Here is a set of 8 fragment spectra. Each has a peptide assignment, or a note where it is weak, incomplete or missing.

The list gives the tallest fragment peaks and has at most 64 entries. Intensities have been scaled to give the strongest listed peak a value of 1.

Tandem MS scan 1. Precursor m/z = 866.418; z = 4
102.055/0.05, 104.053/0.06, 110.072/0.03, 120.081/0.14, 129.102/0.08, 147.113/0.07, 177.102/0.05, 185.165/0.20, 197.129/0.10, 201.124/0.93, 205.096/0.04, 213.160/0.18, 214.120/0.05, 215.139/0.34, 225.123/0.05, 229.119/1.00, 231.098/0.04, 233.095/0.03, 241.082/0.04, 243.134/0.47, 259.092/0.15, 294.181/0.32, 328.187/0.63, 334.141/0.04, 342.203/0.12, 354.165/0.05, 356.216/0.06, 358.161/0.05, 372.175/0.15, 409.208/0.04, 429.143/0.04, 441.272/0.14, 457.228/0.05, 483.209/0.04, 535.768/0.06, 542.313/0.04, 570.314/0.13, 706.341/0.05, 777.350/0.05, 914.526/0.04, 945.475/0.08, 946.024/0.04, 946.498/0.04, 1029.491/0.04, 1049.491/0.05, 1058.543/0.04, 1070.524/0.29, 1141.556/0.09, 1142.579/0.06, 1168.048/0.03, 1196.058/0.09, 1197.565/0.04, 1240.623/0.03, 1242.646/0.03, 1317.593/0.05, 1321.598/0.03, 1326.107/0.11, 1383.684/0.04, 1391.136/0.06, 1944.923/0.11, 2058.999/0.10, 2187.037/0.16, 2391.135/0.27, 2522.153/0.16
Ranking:
- DIVLELEEMGFEIEASHHE[+14.0157]VAPGQHEIDFK - fair
- DIVLELEEMGFEIE[+14.0157]ASHHEVAPGQHEIDFK - speculative
The doubt is over which residue is modified.
Organism: Bacillus subtilis | Measured neutral mass: 3461.643 Da
What each peak is for the first candidate: 102.055 = Imm-E, 104.053 = Imm-M, 110.072 = Imm-H, 120.081 = Imm-F, 129.102 = y1-H2O+, 147.113 = y1+, 177.102 = internal GF-CO, 185.165 = internal IV-CO, 201.124 = a2+, 205.096 = internal GF, 213.160 = internal IV, 215.139 = internal LE-CO, 225.123 = internal LE-H2O, 229.119 = b2+, 231.098 = internal EE-CO, 241.082 = internal EE-H2O, 243.134 = internal LE, 259.092 = internal EE, 294.181 = y2+, 328.187 = b3+, 334.141 = internal GFE, 342.203 = internal VLE, 354.165 = internal ELE-H2O, 356.216 = internal LEL, 358.161 = internal EID, 372.175 = internal ELE, 409.208 = y3+, 441.272 = b4+, 535.768 = y9++, 570.314 = b5+, 1029.491 = y18++, 1070.524 = y9+, 1141.556 = y10+, 1196.058 = y21++, 1240.623 = y11+, 1317.593 = y23-NH3++, 1326.107 = y23++, 1383.684 = y12+, 1944.923 = y17+, 2187.037 = y19+, 2391.135 = y21+, 2522.153 = y22+

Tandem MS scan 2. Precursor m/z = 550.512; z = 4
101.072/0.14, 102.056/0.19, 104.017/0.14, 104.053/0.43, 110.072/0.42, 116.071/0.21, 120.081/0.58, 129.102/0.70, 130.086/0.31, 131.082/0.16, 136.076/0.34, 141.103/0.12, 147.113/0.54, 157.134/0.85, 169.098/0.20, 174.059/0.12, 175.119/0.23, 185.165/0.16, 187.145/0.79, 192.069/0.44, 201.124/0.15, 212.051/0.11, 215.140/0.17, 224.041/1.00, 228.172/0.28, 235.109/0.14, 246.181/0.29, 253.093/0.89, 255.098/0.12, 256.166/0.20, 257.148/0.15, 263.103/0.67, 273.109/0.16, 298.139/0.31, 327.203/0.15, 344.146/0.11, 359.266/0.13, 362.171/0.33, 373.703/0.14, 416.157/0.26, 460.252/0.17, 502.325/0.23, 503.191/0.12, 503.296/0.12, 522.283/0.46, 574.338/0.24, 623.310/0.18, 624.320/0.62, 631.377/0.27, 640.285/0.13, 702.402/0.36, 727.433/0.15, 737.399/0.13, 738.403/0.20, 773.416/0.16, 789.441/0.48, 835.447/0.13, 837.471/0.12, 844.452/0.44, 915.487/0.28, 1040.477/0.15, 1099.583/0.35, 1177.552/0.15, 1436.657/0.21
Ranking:
- DHYSYKPAETSMSAEE[+14.0157]LVK - good
- DHYSYKPAETSMSAE[+14.0157]ELVK - speculative
The doubt is over which residue is modified.
Mods: methylation on E16 | Calculated monoisotopic mass: 2198.0201 Da | Intensity explained: 35% | Organism: Bacillus subtilis | Measured neutral mass: 2198.019 Da | Residues whose order the peaks leave open: D1-H2, Y5-S11, A14-E15
What each peak is for the first candidate: 102.056 = Imm-E, 104.053 = Imm-M, 110.072 = Imm-H, 129.102 = y1-H2O+, 130.086 = y1-NH3+, 136.076 = Imm-Y, 147.113 = y1+, 228.172 = y2-H2O+, 246.181 = y2+, 253.093 = b2+, 298.139 = internal PAE, 344.146 = internal AEE[+14.0157], 359.266 = y3+, 416.157 = b3+, 502.325 = y4+, 503.191 = b4+, 640.285 = b11++, 702.402 = y6+, 789.441 = y7+

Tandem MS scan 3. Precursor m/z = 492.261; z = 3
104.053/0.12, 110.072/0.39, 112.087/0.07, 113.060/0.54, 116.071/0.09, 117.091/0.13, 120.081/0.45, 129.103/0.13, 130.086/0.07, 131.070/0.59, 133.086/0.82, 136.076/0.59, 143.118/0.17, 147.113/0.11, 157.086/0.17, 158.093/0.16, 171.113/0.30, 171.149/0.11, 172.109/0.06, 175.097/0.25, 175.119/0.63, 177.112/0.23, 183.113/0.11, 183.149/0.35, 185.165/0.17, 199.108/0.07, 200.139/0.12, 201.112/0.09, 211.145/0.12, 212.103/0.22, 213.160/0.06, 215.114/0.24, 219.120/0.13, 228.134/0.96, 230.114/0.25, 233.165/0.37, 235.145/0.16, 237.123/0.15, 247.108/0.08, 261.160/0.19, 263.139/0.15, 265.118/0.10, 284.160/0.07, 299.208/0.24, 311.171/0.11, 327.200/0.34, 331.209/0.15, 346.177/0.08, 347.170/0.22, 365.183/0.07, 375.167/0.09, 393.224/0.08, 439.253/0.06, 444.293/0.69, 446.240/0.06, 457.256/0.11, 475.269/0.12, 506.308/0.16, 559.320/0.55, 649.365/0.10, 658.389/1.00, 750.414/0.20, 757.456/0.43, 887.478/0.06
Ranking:
- TPIFEHTE[+14.0157]LFAR - fair
Measured neutral mass: 1473.761 Da
What each peak is: 110.072 = Imm-H, 112.087 = Imm-R-NH3, 120.081 = Imm-F, 158.093 = y1-NH3+, 171.113 = a2+, 175.119 = y1+, 199.108 = b2+, 393.224 = y3+, 506.308 = y4+, 649.365 = y5+, 750.414 = y6+, 887.478 = y7+

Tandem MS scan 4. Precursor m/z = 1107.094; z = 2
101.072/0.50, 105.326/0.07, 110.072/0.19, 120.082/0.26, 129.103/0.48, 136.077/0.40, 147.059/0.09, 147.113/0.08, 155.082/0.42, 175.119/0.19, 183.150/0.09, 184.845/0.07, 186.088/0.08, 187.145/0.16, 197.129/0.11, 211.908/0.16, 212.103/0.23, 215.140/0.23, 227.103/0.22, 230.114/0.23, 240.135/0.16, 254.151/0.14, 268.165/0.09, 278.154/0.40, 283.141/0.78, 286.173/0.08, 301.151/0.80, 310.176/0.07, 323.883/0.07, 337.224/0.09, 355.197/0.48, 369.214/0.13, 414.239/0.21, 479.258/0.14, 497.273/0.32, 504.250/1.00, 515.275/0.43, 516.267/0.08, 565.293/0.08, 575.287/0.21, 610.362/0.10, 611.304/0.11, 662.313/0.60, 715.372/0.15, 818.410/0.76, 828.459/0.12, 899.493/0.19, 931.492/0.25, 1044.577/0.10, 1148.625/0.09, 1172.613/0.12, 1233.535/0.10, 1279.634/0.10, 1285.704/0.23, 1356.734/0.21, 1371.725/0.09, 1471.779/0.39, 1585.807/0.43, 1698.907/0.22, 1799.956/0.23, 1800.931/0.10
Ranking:
- ATQITLNN[+0.9840]ALQLIGVSAPEKM - good
- ATQITLN[+0.9840]NALQLIGVSAPEKM - speculative
The doubt is over which residue is modified.
Mods: deamidation on N8 | Calculated monoisotopic mass: 2212.1773 Da | Intensity explained: 71% | Organism: Bacillus subtilis | Measured neutral mass: 2212.173 Da | Residues whose order the peaks leave open: A1-Q3, G14-V15, P18-E19, K20-M21
What each peak is for the first candidate: 101.072 = Imm-Q, 155.082 = b2-H2O+, 187.145 = internal IT-CO, 197.129 = internal IT-H2O, 212.103 = internal TQ-H2O, 215.140 = internal IT, 227.103 = internal PE, 230.114 = internal TQ, 278.154 = y2+, 283.141 = b3-H2O+, 301.151 = b3+, 355.197 = internal PEK, 414.239 = b4+, 497.273 = b5-H2O+, 504.250 = y4+, 515.275 = b5+, 575.287 = y5+, 610.362 = b6-H2O+, 662.313 = y6+, 818.410 = y8+, 931.492 = y9+, 1044.577 = y10+, 1172.613 = y11+, 1285.704 = y12+, 1356.734 = y13+, 1471.779 = y14+, 1585.807 = y15+, 1698.907 = y16+, 1799.956 = y17+

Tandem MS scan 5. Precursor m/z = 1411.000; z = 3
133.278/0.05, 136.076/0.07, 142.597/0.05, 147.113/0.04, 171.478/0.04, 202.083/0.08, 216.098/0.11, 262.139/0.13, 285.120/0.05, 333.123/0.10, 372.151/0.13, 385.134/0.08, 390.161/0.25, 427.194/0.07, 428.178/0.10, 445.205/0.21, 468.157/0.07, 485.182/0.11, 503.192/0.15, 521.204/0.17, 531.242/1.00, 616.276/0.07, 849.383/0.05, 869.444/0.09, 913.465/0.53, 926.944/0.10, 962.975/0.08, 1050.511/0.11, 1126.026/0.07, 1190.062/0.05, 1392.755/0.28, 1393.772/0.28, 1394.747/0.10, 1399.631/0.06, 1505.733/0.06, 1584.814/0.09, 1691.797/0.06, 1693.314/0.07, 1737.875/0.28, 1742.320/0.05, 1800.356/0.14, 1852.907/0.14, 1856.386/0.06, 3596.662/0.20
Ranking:
- STNSMINTGSAASIVYQQGAYYAN[+0.9840]GEFIQIHPTAIPGDDK - good
Mods: deamidation on N24 | Calculated monoisotopic mass: 4229.9852 Da | Intensity explained: 63% | Organism: Bacillus subtilis | Measured neutral mass: 4229.978 Da | Residues whose order the peaks leave open: S1-S4, I6-N7, G9-A23, G25-I30, P32-I35, P36-D38
What each peak is: 136.076 = Imm-Y, 147.113 = y1+, 202.083 = internal NS, 216.098 = internal TN, 262.139 = y2+, 285.120 = b3-H2O+, 333.123 = internal NSM, 372.151 = b4-H2O+, 385.134 = internal PGDD, 390.161 = b4+, 503.192 = b5-H2O+, 521.204 = b5+, 531.242 = y5+, 616.276 = b6-H2O+, 849.383 = b8+, 869.444 = y16++, 913.465 = y9+, 926.944 = y17++, 1050.511 = y10+, 1691.797 = y32++, 1737.875 = y16+, 1742.320 = y33++, 1852.907 = y17+

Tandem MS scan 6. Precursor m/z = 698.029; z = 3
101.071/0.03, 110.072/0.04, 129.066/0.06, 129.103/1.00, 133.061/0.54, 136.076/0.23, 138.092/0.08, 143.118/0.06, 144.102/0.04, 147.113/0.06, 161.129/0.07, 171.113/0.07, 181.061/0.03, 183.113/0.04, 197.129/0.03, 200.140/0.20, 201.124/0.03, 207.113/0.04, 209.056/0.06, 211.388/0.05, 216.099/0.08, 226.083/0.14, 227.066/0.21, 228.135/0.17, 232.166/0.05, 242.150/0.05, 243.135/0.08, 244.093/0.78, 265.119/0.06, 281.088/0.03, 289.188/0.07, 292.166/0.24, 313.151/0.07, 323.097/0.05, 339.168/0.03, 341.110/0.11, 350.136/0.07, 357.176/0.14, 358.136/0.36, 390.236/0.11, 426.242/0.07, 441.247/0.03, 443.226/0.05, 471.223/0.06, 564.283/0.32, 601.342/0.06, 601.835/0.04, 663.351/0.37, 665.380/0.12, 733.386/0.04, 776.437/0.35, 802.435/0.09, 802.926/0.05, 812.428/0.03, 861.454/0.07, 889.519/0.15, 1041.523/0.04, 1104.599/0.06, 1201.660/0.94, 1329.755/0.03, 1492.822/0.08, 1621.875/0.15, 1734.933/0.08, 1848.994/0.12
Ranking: no reliable match
Measured neutral mass: 2091.065 Da

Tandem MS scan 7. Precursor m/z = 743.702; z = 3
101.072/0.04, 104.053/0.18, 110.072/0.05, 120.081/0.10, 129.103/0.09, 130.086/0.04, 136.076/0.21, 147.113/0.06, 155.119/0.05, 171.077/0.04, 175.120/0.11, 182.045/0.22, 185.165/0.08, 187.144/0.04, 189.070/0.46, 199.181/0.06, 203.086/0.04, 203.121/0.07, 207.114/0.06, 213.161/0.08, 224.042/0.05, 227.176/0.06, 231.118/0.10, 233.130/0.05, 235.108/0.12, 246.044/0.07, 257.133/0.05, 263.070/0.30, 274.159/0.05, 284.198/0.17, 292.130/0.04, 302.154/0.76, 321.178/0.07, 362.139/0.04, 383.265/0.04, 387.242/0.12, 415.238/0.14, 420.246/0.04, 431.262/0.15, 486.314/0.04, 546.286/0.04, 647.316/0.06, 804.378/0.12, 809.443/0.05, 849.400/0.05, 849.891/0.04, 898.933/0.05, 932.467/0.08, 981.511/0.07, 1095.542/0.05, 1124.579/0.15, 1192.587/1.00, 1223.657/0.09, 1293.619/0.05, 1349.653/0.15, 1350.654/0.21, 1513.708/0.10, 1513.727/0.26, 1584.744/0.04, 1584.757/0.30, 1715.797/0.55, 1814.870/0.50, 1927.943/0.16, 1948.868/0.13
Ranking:
- MGLLVMAYGTPYKEEDIE[+14.0157]R - good
Mods: methylation on E18 | Calculated monoisotopic mass: 2228.0857 Da | Intensity explained: 73% | Organism: Bacillus subtilis | Measured neutral mass: 2228.084 Da | Residues whose order the peaks leave open: M1-G2, I17-E18
What each peak is: 104.053 = Imm-M, 136.076 = Imm-Y, 175.120 = y1+, 185.165 = internal LV-CO, 189.070 = b2+, 199.181 = internal LL-CO, 203.086 = internal MA, 203.121 = internal VM-CO, 207.114 = internal AY-CO, 213.161 = internal LV, 227.176 = internal LL, 231.118 = internal VM, 235.108 = internal AY, 274.159 = a3+, 284.198 = internal GLL, 292.130 = internal AYG, 302.154 = b3+, 383.265 = internal GLLV, 387.242 = a4+, 415.238 = b4+, 431.262 = y3+, 546.286 = y4+, 647.316 = y10++, 804.378 = y6+, 849.400 = y14-H2O++, 849.891 = y14-NH3++, 898.933 = y15-H2O++, 932.467 = y7+, 1095.542 = y8+, 1192.587 = y9+, 1350.654 = y11+, 1513.708 = y12+, 1584.757 = y13+, 1715.797 = y14+, 1814.870 = y15+, 1927.943 = y16+

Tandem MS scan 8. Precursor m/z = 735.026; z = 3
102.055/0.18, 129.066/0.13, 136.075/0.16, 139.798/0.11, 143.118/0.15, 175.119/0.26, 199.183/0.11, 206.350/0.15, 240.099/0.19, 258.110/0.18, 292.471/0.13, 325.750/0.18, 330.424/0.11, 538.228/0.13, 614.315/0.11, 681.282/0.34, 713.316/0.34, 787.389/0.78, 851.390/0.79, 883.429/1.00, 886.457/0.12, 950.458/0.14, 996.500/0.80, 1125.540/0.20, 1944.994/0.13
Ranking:
- RPNTDELGLEQVGIE[+14.0157]M[+15.9949]TDR - good
Mods: methylation on E15 and oxidation on M16 | Calculated monoisotopic mass: 2202.0587 Da | Intensity explained: 79% | Organism: Bacillus subtilis | Measured neutral mass: 2202.056 Da | Residues whose order the peaks leave open: R1-E6, L7-G8, G13-I14, M16-D18
What each peak is: 102.055 = Imm-E, 175.119 = y1+, 240.099 = internal EQ-H2O, 258.110 = internal EQ, 538.228 = y4+, 681.282 = y5+, 713.316 = b6+, 787.389 = y7-CH4SO+, 851.390 = y7+, 883.429 = b8+, 886.457 = y8-CH4SO+, 950.458 = y8+, 996.500 = b9+, 1125.540 = b10+

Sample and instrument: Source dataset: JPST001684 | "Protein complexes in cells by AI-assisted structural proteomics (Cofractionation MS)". Sample from Bacillus subtilis subsp. subtilis str. 168. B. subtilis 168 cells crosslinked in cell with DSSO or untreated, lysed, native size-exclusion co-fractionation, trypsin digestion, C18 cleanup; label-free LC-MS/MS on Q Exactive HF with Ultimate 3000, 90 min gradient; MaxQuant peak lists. The enzyme used for digestion was trypsin.